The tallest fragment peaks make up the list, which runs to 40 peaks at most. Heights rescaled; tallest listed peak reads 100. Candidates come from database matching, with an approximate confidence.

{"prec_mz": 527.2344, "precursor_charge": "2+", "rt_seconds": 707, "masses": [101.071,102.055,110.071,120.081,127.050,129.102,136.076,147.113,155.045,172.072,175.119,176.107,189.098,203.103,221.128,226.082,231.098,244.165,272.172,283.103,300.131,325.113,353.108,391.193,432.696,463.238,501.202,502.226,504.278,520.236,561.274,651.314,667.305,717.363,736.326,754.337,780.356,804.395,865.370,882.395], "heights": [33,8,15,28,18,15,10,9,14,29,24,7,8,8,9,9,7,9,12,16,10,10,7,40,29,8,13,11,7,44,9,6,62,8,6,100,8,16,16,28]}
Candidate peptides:
1. GNQSFESER - 0.99
Formula: C42H64N14O18
Calculated monoisotopic mass: 1052.4523 Da
Precursor error: +1.8 ppm
Share of listed intensity explained: 69%
Backbone bonds with an ion: 6 of 8
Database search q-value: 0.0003
Neutral mass: 1052.454 Da
Matched peaks:
y6	754.337
y5	667.305
y4	520.236
y3	391.193
immonium Q	101.071
y7-H2O++	432.696
b2	172.072
y7	882.395
immonium F	120.081
y1	175.119
b3-NH3	283.103
y7-NH3	865.370
b2-NH3	155.045
y4-H2O	502.226
b3	300.131
immonium E	102.055
y6-H2O	736.326

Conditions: Proteolysis was carried out with trypsin. Peptides were fragmented with HCD and the spectra were recorded on Orbitrap Exploris 480.